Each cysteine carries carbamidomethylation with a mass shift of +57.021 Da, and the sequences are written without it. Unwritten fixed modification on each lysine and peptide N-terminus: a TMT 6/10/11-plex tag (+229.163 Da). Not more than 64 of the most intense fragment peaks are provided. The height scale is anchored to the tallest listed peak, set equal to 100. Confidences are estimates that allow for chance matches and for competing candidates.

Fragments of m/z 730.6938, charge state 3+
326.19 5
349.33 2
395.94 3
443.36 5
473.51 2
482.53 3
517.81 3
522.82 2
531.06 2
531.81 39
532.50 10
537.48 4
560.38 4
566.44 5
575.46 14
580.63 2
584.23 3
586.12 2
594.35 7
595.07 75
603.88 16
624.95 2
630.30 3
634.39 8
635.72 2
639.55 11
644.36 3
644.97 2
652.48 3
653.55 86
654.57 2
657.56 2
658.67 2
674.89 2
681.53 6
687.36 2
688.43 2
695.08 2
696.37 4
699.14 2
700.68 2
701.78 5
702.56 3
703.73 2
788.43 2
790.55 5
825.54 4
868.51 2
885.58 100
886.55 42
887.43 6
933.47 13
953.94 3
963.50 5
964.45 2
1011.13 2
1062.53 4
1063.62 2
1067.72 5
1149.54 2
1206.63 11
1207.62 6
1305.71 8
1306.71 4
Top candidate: NADGTCDVSGVPGPPPGGPPL (99%)
Calculated mass: 2189.0626 Da; Explained intensity: 74%; Backbone bonds with an ion: 9 of 20; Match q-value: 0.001; Source protein: AP2/ERF domain-containing protein (PECAL_5P22760, A0A8J2SY78); Location: 222-242; Neutral mass: 2189.060 Da
Peaks accounted for:
* 326.19 = y3
* 537.48 = y6
* 634.39 = y7
* 788.43 = y9
* 885.58 = y10
* 963.50 = b7
* 1062.53 = b8
* 531.81 = b8 2+
* 1149.54 = b9
* 575.46 = b9 2+
* 1206.63 = b10
* 603.88 = b10 2+
* 1305.71 = b11
* 653.55 = b11 2+
* 595.07 = b10-H2O 2+
* 644.36 = b11-H2O 2+
* 886.55 = y10 isotope
* 964.45 = b7 isotope
* 1063.62 = b8 isotope
* 1207.62 = b10 isotope
* 1306.71 = b11 isotope

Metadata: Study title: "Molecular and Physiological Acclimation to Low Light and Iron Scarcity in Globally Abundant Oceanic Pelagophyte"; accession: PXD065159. Organism(s): Pelagomonas calceolata. Conditions of this sample: strain: CCMP1756; material: cells; medium: Aquil synthetic seawater; mixed conditions: iron replete, deplete and resupply at high and low light, day and night, plus pooled reference; fraction: 10. Protein digestion was performed with trypsin. Recorded with CID fragmentation (instrument: LTQ Orbitrap Velos). Fragment m/z values are accurate only to about 0.5.